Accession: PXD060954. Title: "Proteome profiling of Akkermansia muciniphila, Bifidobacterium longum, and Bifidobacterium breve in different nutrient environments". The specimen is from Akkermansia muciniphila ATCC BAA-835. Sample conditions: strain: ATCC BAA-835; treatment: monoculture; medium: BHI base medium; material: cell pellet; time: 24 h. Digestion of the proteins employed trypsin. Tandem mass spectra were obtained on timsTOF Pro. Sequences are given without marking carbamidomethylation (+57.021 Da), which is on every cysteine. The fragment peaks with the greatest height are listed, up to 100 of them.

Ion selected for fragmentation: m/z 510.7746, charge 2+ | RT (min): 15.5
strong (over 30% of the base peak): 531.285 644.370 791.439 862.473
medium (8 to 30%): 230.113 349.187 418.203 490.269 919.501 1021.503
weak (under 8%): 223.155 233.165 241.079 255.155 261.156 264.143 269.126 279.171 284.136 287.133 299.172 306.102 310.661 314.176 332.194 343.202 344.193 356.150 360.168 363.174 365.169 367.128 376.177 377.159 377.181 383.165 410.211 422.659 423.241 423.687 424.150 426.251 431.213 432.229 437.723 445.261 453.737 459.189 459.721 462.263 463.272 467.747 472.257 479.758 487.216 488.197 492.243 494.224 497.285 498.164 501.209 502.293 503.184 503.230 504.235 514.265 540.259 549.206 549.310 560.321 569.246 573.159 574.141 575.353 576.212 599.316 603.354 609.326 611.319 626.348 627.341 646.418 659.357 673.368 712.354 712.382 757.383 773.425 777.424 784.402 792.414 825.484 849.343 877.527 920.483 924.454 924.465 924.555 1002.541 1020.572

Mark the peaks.
418.203 = y3+ | 531.285 = y4+ | 644.370 = y5+ | 791.439 = y6+ | 862.473 = y7+ | 919.501 = y8+ | 230.113 = b3+ | 377.181 = b4+ | 490.269 = b5+ | 603.354 = b6+ | 287.133 = y2-NH3+ | 514.265 = y4-NH3+ | 627.341 = y5-NH3+ | 314.176 = y5-NH3++ | 773.425 = y6-H2O+ | 472.257 = b5-H2O+ | 349.187 = a4+ | 575.353 = a6+ | 332.194 = int. AFL

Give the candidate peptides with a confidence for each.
{"TGAFLINER": "confident, 99%"}

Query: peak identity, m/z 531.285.
Identity of m/z 531.285: y4+ - the last 4 residues (INER), charge 1+.

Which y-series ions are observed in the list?
y3, y4, y5, y6, y7 and y8.

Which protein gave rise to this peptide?
Uncharacterized phage-associated protein-like protein (Amuc_2017, B2UP56), residues 52 to 60.